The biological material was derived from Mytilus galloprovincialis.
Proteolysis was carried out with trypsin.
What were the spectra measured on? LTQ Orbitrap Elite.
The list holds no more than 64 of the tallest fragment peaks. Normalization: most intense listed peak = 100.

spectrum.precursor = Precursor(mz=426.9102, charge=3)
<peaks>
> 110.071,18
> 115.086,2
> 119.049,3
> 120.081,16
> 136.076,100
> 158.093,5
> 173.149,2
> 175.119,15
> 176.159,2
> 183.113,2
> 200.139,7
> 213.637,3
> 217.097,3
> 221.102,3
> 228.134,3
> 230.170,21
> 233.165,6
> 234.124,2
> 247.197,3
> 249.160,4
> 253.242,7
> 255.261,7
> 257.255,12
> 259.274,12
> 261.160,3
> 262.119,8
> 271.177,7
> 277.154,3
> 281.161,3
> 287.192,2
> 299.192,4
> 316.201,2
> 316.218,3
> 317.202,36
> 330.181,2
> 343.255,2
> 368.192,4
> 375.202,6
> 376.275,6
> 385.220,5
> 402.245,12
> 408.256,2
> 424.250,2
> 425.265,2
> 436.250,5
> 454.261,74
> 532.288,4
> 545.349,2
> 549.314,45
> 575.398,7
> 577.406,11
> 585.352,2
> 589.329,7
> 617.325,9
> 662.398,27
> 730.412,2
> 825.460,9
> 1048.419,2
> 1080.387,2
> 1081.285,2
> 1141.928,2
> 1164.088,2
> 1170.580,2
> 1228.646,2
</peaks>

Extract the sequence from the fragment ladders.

Converting the precursor at m/z 426.9102 (3+) to neutral mass gives 1277.709 Da.

y series, reading in from the C-terminus, initial value water plus a proton (19.018):
y1 175.119: +156.101 = R
y3 402.245: +227.126 = possibly A + R, or L/I + N, or Q + V
y4 549.314: +147.069 = F
y5 662.398: +113.084 = L/I
y6 825.460: +163.062 = Y
MH+ minus the last y ion: 453.26 = possibly H + S, after taking off the terminal +229.16

Beginning at a proton (1.007), read the b ions from the N-terminus:
b1 317.202: +316.195 = S with the terminal +229.16
b2 454.261: +137.059 = H
b3 617.325: +163.064 = Y
b4 730.412: +113.087 = L/I

Combined: [+229.1629]-SHYLF<gap 227.126>R. These steps give only the mass of each gap. I and L are not distinguished.

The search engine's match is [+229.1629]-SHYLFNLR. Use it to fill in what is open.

227.126: NL, 227.127 by calculation
The peptide's calculated mass is 1277.708 Da.

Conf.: 0.99
Peak annotations:
immonium H 110.071
immonium F 120.081
immonium Y 136.076
y1-NH3 158.093
y1 175.119
NL-CO internal 200.139
NL internal 228.134
tag ion 230.170
LF-CO internal 233.165
FN-CO internal 234.124
YL-CO internal 249.160
LF internal 261.160
FN internal 262.119
y2-NH3 271.177
YL internal 277.154
b1 317.202
LFN internal 375.202
y3-NH3 385.220
y3 402.245
b2-H2O 436.250
b2 454.261
y4-NH3 532.288
y4 549.314
a3 589.329
b3 617.325
y5 662.398
b4 730.412
y6 825.460